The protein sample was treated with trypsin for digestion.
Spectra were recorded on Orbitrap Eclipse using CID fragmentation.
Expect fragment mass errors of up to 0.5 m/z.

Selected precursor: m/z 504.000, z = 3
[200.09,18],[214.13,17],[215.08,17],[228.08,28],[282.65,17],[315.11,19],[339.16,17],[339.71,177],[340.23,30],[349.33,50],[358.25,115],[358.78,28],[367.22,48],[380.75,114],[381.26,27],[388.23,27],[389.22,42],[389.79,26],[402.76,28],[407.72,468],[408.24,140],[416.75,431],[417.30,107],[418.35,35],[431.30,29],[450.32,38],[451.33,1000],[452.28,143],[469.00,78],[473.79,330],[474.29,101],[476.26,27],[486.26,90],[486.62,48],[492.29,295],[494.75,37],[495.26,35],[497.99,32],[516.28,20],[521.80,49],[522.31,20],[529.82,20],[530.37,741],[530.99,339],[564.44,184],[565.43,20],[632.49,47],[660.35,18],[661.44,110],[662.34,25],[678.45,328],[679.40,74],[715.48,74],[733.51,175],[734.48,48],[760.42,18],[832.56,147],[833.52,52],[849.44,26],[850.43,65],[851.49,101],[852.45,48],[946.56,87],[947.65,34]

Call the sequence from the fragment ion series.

The neutral mass calculated from the precursor m/z 504.000 and charge 3+ is 1508.978 Da.

The y series goes from the C-terminus, and its starting value is water plus a proton (19.018):
y1 451.33: +432.31 = K(+304.21)
y2 564.44: +113.11 = L/I
y3 678.45: +114.01 = N
MH+ exceeds the last y ion by 831.54, corresponding to an unresolved gap

b-ion ladder, read starting at the N-terminus, from a single proton (1.007):
b 632.49: +631.48 = an unresolved gap
b 733.51: +101.02 = T
b 832.56: +99.05 = V
b 946.56: +114.00 = N
Step from the last b ion to MH+ less water: 545.41 = a gap, perhaps K(+304.21) + L/I

These steps get as far as [631.48]TVNLK(+304.21), leaving the gaps open. Mass does not tell L from I, so L stands for either.

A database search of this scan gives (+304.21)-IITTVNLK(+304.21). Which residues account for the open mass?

(+304.21)-IIT accounts for the 631.48 gap (calc. 631.423).
Peptide mass: 1508.979 Da (calculated).

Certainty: 99%
Identified fragments: 339.71 y3++, 358.25 b4-H2O++, 367.22 b4++, 380.75 y4-NH3++ or y4-H2O++, 389.22 y4++, 407.72 b5-H2O++, 416.75 b5++, 451.33 y1+, 452.28 y1+ isotope, 473.79 b6++, 530.37 b7++, 564.44 y2+, 565.43 y2+ isotope, 632.49 b3+, 661.44 y3-NH3+, 662.34 y3-NH3+ isotope, 678.45 y3+, 679.40 y3+ isotope, 715.48 b4-H2O+, 733.51 b4+, 734.48 b4+ isotope, 832.56 b5+, 833.52 b5+ isotope, 946.56 b6+, 947.65 b6+ isotope